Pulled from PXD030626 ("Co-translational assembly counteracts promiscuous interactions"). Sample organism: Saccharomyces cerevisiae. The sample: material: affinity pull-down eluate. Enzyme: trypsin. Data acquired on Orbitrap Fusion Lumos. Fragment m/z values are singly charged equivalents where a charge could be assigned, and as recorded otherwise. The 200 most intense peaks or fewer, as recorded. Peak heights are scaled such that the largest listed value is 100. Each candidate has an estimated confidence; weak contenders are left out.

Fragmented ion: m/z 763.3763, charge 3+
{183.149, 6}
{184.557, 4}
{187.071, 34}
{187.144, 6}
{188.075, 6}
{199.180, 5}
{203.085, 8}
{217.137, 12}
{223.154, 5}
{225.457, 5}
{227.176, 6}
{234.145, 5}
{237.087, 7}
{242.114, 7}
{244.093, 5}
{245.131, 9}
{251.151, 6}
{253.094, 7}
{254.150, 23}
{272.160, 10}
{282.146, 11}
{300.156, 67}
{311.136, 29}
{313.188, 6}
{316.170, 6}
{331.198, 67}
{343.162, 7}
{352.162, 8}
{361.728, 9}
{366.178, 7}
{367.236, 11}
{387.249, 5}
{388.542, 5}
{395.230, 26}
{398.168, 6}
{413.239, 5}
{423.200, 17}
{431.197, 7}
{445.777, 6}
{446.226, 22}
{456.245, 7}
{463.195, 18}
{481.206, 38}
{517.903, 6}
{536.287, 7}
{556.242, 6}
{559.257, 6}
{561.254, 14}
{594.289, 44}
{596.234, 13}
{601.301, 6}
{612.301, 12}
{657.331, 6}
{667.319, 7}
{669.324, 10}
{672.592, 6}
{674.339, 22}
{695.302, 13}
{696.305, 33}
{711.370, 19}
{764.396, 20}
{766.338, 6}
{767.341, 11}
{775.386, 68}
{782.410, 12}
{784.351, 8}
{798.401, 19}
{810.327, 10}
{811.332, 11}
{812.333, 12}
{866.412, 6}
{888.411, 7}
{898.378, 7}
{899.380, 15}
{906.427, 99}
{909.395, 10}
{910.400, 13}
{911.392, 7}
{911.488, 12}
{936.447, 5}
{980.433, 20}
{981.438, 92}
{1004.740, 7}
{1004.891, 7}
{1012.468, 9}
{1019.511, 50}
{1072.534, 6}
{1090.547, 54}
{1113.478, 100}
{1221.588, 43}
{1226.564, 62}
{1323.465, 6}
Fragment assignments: {"234.145": "y2 +SK", "331.198": "y3 +P", "446.226": "y4 +D", "561.254": "y5 +D", "674.339": "y6 +L", "775.386": "y7 +T", "906.427": "y8 +M", "1019.511": "y9 +I", "1090.547": "y10 +A", "1221.588": "y11 +M", "311.136": "b3 +[Formyl]-QPG", "398.168": "b4 +S", "612.301": "b6 +TI", "711.370": "b7 +V", "782.410": "b8 +A", "313.188": "y3-H2O", "888.411": "y8-H2O", "1072.534": "y10-H2O", "237.087": "b2-NH3", "481.206": "b5-H2O", "594.289": "b6-H2O", "936.447": "b10-H2O", "203.085": "internal MA", "217.137": "internal IM-CO", "242.114": "internal PGS", "244.093": "internal AGD", "245.131": "internal IM", "316.170": "internal IMA", "343.162": "internal PGST", "431.197": "internal DIMA", "456.245": "internal PGSTI"}
Ranking: {"[Formyl]-QPGSTIVAGDIMAIMTLDDPSK": 0.90}
Modified residues: formylation on the N-terminus
Intensity explained: 44%
Bond coverage: 15 of 21
Protein match: Acetyl-CoA carboxylase (ACC1, Q00955)
Protein's organism: Saccharomyces cerevisiae
Stretches of unproven order: Q1-G3, T5-I6, G9-I11, S21-K22